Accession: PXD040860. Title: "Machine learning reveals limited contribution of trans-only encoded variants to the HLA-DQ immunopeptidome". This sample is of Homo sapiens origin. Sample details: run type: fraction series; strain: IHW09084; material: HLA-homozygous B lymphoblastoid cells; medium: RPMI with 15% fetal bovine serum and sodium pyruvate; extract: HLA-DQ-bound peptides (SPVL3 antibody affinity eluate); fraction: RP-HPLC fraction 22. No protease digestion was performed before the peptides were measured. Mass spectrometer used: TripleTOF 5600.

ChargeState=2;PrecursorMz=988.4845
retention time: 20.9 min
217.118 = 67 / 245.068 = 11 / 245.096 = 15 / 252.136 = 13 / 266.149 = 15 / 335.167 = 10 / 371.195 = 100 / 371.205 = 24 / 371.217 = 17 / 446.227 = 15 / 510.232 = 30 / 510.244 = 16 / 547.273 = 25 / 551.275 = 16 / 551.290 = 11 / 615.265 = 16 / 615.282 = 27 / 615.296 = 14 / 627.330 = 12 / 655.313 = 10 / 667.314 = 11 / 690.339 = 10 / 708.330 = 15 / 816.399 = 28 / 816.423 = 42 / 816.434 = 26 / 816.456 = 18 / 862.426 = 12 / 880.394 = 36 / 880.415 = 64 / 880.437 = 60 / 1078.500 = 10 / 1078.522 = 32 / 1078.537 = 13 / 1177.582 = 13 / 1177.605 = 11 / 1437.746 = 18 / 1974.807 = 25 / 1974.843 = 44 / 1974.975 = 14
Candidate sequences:
1. TVAVNSYYPTPPAPM(+15.99)PGPT: 90%
Mods: oxidation on M15; Elemental formula: C90H134N20O28S; Calculated mass: 1974.9397 Da; Error: +7.5 ppm; Matched intensity: 40%; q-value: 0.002; Protein match: Lipopolysaccharide-induced tumor necrosis factor-alpha factor (LITAF, Q99732); Protein positions: 26-44; Species: Homo sapiens
Annotation: 217.118 y2 +PT; 371.195 y4 +PG; 615.282 y6 +PM(+15.99); 880.415 y9 +PPA; 1078.522 y11 +PT; 816.423 y9-CH4SO; 862.426 y9-H2O; 1177.582 y12-CH4SO; 252.136 internal-PGP; 266.149 internal-PPA